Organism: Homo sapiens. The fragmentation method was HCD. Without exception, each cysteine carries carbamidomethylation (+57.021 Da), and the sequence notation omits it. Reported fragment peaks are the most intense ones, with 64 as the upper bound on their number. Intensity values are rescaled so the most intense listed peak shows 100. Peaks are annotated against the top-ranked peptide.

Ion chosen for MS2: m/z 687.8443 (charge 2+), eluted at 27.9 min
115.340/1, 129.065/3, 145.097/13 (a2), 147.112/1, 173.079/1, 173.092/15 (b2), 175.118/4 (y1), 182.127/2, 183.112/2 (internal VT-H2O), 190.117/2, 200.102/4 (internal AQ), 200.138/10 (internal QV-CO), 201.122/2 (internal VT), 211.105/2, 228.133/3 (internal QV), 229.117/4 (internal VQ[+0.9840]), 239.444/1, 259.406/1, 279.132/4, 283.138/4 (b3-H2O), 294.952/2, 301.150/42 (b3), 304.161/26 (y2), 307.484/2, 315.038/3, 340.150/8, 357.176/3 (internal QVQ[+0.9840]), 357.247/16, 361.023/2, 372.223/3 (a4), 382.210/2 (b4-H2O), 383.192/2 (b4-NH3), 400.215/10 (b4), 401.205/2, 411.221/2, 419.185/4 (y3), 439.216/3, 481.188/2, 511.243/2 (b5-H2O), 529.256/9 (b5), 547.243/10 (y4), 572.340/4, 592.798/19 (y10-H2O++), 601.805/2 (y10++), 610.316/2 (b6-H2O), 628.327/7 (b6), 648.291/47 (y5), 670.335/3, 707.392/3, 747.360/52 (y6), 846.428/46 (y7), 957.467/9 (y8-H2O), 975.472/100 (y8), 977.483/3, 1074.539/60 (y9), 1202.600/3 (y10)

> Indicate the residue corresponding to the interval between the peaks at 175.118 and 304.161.
The gap comes to 129.043. The residue that fits is glutamate (E), residue mass 129.043.

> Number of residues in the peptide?
12 amino acid residues.

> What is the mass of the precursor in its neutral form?
Neutral mass = 2 × (m/z − 1.00728) = 1373.674 Da.

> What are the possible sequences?
TAQVQ[+0.9840]VVTQDER
Confidence in the match: almost certain, 99%

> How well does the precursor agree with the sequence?
Referenced to the computed m/z of 687.8466, the error is -3.4 ppm.

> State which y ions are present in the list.
y1, y2, y3, y4, y5, y6, y7, y8, y9 and y10.

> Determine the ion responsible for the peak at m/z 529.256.
The signal at m/z 529.256 is annotated b5: the first 5 residues (TAQVQ), charge 1+.

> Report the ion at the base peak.
For m/z 975.472, the assignment is y8: the last 8 residues (QVVTQDER), charge 1+.